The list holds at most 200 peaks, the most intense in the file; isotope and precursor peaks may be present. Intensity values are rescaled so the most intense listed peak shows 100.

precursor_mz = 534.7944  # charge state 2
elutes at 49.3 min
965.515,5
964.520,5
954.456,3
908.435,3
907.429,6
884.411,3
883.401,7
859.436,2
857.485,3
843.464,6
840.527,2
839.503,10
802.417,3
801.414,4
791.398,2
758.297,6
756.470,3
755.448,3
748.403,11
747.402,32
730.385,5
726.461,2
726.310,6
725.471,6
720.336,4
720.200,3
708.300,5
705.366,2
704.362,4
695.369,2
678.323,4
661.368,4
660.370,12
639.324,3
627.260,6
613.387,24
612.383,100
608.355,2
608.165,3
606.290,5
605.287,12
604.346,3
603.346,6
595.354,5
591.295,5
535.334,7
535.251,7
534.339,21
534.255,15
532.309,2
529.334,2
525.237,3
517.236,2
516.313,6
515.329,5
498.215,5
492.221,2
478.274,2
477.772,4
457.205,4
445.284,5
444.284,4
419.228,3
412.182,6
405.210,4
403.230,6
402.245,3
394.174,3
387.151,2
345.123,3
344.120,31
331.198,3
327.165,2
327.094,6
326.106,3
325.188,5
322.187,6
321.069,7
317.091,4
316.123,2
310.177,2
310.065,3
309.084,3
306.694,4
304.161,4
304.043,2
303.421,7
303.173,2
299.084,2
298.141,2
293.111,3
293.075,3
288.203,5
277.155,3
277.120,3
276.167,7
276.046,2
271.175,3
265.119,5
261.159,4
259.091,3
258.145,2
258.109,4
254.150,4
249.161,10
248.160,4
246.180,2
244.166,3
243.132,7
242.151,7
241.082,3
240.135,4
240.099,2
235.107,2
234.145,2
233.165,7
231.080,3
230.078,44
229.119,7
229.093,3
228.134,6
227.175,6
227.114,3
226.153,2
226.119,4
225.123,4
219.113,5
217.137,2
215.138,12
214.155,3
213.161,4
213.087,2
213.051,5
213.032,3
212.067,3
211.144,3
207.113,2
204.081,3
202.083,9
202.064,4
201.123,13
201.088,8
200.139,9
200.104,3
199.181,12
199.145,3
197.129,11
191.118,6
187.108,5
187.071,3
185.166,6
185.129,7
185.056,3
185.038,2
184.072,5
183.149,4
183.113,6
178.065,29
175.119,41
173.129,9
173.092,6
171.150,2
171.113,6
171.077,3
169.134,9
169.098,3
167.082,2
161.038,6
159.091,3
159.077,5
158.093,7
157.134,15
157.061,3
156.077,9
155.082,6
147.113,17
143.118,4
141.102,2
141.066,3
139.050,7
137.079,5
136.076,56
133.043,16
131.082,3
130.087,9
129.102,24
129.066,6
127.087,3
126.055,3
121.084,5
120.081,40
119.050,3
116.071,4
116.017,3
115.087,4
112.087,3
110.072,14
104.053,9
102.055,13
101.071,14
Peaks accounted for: 175.119 [y1 +R], 288.203 [y2 +L], 402.245 [y3 +N], 515.329 [y4 +L], 612.383 [y5 +P], 306.694 [y5^2], 725.471 [y6 +I], 839.503 [y7 +N], 477.772 [y8^2 +D], 230.078 [b2 +ND], 344.120 [b3 +N], 457.205 [b4 +I], 158.093 [y1-NH3], 271.175 [y2-NH3], 595.354 [y5-NH3], 212.067 [b2-H2O], 213.051 [b2-NH3], 326.106 [b3-H2O], 327.094 [b3-NH3], 202.083 [a2], 316.123 [a3], 325.188 [NIP internal], 112.087 [Imm-R-NH3], 231.080 [b2+i], 345.123 [b3+i], 478.274 [y8^2+i], 613.387 [y5+i]
Peptide matches:
1. NDNIPLNLR (99%)
Mass error: +1.8 ppm
Intensity explained: 25%
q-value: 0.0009
Source protein: Fibrinogen beta chain (Fgb, Q8K0E8)
Taxon: Mus musculus
Measured neutral mass: 1067.574 Da

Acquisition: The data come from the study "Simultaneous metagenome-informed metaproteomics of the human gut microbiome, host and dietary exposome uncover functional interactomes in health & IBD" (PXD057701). The study's record names Homo sapiens and Mus musculus. The digest was prepared with trypsin. Acquired with HCD fragmentation.